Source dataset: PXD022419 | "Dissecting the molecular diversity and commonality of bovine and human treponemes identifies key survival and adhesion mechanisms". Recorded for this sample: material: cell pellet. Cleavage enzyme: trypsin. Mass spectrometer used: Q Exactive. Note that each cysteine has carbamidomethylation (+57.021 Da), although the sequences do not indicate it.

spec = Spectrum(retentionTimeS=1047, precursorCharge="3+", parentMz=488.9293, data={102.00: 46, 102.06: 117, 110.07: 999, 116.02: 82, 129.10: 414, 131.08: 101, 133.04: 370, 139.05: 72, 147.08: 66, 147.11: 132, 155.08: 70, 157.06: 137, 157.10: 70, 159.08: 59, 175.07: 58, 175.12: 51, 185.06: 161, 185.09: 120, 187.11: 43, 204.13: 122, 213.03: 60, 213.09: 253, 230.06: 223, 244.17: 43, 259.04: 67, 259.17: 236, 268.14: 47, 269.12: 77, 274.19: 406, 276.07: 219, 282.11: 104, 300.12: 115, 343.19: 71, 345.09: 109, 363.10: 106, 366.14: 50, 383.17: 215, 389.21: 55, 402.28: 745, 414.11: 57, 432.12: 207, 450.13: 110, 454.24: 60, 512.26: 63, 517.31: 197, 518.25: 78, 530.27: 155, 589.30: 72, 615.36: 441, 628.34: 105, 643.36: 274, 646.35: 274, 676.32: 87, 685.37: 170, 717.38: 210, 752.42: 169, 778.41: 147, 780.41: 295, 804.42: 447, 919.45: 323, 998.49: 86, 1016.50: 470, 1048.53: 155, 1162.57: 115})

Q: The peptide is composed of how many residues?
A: The peptide is 14 residues long.

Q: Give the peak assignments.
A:
y1	147.11
y2	204.13
y7	685.37
y7++	343.19
b5	530.27
b6	643.36
b7	780.41
b10	1048.53
b11	1162.57
y1-H2O	129.10
y2-NH3	187.11
b2-NH3	268.14
b5-H2O	512.26
a6	615.36
a7	752.42
internal PGN	269.12
internal PGNN	383.17
H immonium	110.07

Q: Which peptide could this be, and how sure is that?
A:
* QRGTSIHPGNNVGK [0.99]
Probably co-isolated: CDSSPDSAEDVRK, 3+, precursor 489.21. Ions: b2 276.07, b3 363.10, y3 402.28, b4 450.13, y4 517.31, y5 646.35, y7 804.42, y8 919.45, y9 1016.50